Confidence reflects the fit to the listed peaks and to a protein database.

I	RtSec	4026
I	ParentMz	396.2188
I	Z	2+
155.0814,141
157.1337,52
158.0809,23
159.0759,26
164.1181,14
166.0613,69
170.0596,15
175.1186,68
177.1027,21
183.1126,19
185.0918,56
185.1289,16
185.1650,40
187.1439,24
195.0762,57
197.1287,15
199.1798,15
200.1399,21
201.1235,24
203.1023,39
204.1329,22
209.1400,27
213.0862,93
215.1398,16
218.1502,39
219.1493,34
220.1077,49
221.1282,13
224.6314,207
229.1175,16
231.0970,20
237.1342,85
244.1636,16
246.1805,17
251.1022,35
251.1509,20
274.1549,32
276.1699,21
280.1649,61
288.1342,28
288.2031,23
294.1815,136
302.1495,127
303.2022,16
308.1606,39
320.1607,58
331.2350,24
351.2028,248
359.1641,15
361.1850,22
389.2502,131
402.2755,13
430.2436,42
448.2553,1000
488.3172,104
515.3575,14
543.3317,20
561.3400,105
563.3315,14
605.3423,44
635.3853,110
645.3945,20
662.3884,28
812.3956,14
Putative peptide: ETLPGFK [0.99]
Matched intensity: 57% | Cleavages seen: 5 of 6 | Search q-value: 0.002 | From protein: N(4)-bis(aminopropyl)spermidine synthase (bpsA, O67635) | Residues: 329-335 | Protein's organism: Aquifex aeolicus | Residues whose order the peaks leave open: F6-K7
Peak identities: {"294.1815": "y2", "351.2028": "y3", "448.2553": "y4", "224.6314": "y4++", "561.3400": "y5", "662.3884": "y6", "231.0970": "b2", "276.1699": "y2-H2O", "430.2436": "y4-H2O", "213.0862": "b2-H2O", "203.1023": "a2", "155.0814": "int PG", "187.1439": "int TL-CO", "197.1287": "int TL-H2O", "215.1398": "int TL", "302.1495": "int PGF"}

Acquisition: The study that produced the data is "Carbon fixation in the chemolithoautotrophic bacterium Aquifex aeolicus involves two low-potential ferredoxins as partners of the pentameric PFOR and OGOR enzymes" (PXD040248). The sample was obtained from Aquifex aeolicus. Sample conditions: strain: VF5; material: cells; medium: SME mineral medium with thiosulfate under H2/CO2; time: late exponential phase; extract: total protein extract (5% SDS), S-Trap digestion. Digest: trypsin. Spectra were recorded on Q Exactive using HCD fragmentation.